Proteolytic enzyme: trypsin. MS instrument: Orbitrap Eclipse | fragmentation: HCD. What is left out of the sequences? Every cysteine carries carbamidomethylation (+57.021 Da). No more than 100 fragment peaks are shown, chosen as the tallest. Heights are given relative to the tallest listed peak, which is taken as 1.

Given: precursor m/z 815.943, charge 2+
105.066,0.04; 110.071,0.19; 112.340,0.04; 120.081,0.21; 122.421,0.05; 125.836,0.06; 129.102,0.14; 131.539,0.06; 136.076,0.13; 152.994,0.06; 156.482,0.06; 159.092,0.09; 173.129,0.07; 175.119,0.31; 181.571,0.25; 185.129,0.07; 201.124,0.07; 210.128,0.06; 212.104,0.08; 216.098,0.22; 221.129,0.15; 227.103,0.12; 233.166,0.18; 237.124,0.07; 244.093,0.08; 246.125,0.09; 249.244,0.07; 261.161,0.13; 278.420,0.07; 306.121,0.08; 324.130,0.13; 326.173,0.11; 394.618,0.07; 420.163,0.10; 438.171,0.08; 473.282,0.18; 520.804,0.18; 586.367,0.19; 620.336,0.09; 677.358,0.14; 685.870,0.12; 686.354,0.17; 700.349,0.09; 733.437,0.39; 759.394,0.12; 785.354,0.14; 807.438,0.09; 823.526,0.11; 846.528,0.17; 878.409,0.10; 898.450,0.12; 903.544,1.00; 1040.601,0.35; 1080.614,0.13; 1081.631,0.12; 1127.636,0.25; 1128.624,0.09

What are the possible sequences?
LFNESHGIFLGLQR
Chance of being right: 0.99

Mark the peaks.
mz,ion
110.071,imm(H)
120.081,imm(F)
175.119,y1
216.098,internal NE-CO
233.166,a2
244.093,internal NE
261.161,b2
473.282,y4
520.804,y9 2+
586.367,y5
620.336,y11-NH3 2+
677.358,y12-NH3 2+
685.870,y12 2+
733.437,y6
759.394,y13 2+
785.354,b7
807.438,prec-NH3 2+
846.528,y7
898.450,b8
903.544,y8
1040.601,y9
1127.636,y10

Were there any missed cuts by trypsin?
Count: 0.

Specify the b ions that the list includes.
b2, b7 and b8.

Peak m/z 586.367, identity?
Peak m/z 586.367 -> y5: the last 5 residues (LGLQR), charge 1+.